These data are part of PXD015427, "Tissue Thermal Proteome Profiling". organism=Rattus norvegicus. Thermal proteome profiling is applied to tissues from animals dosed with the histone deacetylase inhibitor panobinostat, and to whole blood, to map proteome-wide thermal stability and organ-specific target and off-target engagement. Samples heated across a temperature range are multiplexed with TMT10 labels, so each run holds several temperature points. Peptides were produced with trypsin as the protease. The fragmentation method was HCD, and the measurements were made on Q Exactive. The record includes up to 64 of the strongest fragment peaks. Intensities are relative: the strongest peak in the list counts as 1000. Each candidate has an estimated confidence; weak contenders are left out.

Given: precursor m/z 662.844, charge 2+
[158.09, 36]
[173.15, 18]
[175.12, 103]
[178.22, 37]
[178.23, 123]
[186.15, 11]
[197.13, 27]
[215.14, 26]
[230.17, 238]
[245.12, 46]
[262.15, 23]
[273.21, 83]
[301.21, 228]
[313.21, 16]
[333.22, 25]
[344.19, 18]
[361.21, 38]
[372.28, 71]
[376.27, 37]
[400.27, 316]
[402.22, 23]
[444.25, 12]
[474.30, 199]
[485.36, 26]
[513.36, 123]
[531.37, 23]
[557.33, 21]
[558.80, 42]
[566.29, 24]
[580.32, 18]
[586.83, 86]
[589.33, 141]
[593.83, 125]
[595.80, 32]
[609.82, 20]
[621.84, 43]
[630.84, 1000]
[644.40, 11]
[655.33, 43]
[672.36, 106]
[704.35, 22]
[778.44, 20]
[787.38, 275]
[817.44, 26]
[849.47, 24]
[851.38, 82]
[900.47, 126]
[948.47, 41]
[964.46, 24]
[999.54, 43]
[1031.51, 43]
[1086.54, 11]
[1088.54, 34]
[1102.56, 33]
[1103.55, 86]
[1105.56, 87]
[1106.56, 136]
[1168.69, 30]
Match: (tmt)-M(ox)MLDDIVSR (confident)
Chemical formula: C52[13C]4H98N13[15N]O18S2
Share of listed intensity explained: 54%
Backbone bonds with an ion: 8 of 8
From protein: Far upstream element-binding protein 2 (Khsrp, Q99PF5)
Protein positions: 207-215
Organism: Rattus norvegicus
Measured neutral mass: 1323.673 Da
Residues whose order the peaks leave open: none
Labelled peaks: 630.84 precursor-CH4SO++, 787.38 b5-CH4SO, 230.17 cleaved tag, 474.30 y4, 589.33 y5, 900.47 b6-CH4SO, 672.36 b4-CH4SO, 175.12 y1, 851.38 b5, 245.12 y2-NH3, 999.54 b7-CH4SO, 948.47 y8, 158.09 y1-NH3, 817.44 y7, 964.46 b6, 262.15 y2, 704.35 y6, 557.33 b3-CH4SO, 344.19 y3-NH3, 444.25 b2-CH4SO